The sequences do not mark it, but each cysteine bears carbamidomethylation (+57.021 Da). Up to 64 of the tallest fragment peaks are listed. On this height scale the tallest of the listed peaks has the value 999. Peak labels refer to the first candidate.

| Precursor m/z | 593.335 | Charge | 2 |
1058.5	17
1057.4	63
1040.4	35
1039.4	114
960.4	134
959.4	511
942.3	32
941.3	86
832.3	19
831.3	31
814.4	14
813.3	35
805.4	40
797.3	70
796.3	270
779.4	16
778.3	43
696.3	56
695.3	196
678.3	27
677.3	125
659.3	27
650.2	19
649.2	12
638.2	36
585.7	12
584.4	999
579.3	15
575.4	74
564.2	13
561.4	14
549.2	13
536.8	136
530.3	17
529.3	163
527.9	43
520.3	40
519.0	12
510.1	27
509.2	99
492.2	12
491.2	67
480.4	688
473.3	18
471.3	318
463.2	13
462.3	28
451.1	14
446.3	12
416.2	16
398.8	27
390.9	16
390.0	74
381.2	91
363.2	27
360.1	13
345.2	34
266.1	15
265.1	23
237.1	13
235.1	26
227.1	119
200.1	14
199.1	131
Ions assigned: 381.2 [y3 +PHK], 509.2 [y4 +K], 638.2 [y5 +E], 695.3 [y6 +G], 796.3 [y7 +T], 398.8 [y7^2+], 959.4 [y8 +Y], 480.4 [y8^2+], 536.8 [y9^2+ +I], 227.1 [b2 +II], 677.3 [b6], 805.4 [b7 +K], 1039.4 [b9 +PH], 363.2 [y3-H2O], 778.3 [y7-H2O], 941.3 [y8-H2O], 471.3 [y8-H2O^2+], 659.3 [b6-H2O], 199.1 [a2], 584.4 [prec-H2O^2+], 510.1 [y4 isotope], 696.3 [y6 isotope], 797.3 [y7 isotope], 942.3 [y8-H2O isotope], 960.4 [y8 isotope], 1040.4 [b9 isotope]
Proposed peptide: IIYTGEKPHK
Confidence in the match: 0.99
Mods: none
Chemical formula: C55H88N14O15
Calculated mass: 1184.6554 Da
Matched intensity: 80%
Cleavages seen: 8 of 9
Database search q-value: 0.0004
Precursor neutral mass: 1184.655 Da

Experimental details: Recorded for this sample: run type: standard; material: synthetic tryptic peptide pool. Spectra were acquired by CID fragmentation; the instrument was Orbitrap Fusion ETD. Expect fragment mass errors of up to 0.5 m/z. These are synthetic peptides, not a digest.